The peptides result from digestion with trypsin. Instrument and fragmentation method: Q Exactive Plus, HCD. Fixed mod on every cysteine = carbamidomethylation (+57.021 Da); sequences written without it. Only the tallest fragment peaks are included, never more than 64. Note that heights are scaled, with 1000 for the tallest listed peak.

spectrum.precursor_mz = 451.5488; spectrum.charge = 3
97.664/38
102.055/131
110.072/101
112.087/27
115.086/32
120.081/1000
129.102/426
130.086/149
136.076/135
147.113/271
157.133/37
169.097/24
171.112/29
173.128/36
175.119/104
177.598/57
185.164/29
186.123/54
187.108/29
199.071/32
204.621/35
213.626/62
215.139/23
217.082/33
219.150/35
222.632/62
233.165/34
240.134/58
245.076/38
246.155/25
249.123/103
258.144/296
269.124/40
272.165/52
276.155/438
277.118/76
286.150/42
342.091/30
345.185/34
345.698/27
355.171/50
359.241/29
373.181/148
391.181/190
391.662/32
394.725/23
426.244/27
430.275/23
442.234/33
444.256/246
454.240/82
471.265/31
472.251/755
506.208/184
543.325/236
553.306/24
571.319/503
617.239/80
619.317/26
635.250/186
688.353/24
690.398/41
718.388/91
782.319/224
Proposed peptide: ERSVVFEN(deam)N(deam)EK
Match confidence: almost certain
Elemental formula: C57H89N15O23 | Calculated monoisotopic mass: 1351.6256 Da | Precursor mass error: -0.7 ppm | Bond coverage: 9 of 10 | Observed mass: 1351.625 Da | Residues the ladder does not order: E1-R2
Peak labels: imm(F) 120.081, b4 472.251, b5 571.319, y2 276.155, y1-H2O 129.102, y2-H2O 258.144, y1 147.113, a4 444.256, a5 543.325, y6 782.319, y3 391.181, y5 635.250, y4 506.208, y1-NH3 130.086, b3 373.181, a1 102.055, internal-FE-CO 249.123, b6 718.388, b4-H2O 454.240, y5-H2O 617.239, internal-FE 277.118, b3-H2O 355.171, b2 286.150, b2-NH3 269.124, internal-EN(deam) 245.076, a3 345.185, internal-EN(deam)-CO 217.082, y6^2 391.662, internal-SV 187.108, imm(R-NH3) 112.087, b5-H2O 553.306, internal-SV-H2O 169.097